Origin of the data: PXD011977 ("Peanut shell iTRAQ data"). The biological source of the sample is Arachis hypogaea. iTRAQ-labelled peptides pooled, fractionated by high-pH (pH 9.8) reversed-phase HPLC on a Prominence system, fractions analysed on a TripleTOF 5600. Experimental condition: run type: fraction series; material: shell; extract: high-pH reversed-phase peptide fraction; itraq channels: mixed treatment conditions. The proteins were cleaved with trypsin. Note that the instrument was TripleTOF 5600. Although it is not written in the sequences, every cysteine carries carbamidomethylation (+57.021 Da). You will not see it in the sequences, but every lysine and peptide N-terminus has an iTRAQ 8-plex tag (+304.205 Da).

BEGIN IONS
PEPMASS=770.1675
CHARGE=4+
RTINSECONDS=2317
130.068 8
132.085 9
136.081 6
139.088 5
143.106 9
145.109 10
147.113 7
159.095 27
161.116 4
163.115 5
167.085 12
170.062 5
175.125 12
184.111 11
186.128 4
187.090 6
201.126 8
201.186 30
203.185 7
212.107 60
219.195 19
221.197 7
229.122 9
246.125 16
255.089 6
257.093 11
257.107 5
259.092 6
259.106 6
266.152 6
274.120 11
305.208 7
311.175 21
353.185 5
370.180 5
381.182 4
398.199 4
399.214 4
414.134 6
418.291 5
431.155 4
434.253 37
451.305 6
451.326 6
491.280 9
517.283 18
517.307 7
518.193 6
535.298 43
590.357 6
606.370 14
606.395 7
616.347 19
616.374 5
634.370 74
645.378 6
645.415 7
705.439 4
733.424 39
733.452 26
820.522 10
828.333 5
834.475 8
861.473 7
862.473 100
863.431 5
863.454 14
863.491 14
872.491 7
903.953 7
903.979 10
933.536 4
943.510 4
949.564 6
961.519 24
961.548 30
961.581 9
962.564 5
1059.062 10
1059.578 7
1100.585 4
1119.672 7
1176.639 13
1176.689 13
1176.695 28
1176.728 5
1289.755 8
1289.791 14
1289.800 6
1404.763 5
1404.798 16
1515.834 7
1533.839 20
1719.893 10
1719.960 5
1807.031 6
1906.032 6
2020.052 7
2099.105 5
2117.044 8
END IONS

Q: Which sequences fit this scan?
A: ETVVEVPNVSWEDIGGLENVKR [99%]

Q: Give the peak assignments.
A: tag ion at 305.208, internal PNVS at 398.199, internal WED at 431.155, b1 at 434.253, b2-18 at 517.283, b2 at 535.298, a3 at 606.370, b3-18 at 616.347, b3 at 634.370, a4 at 705.439, b4 at 733.424, y4 at 820.522, b5 at 862.473, y13^2 at 903.979, y5 at 949.564, b6 at 961.548, y16^2 at 1059.062, y7 at 1119.672, y8 at 1176.695, y9 at 1289.791, y10 at 1404.798, y11-18 at 1515.834, y11 at 1533.839, y12 at 1719.893, y14 at 1906.032, y15 at 2020.052, y16-18 at 2099.105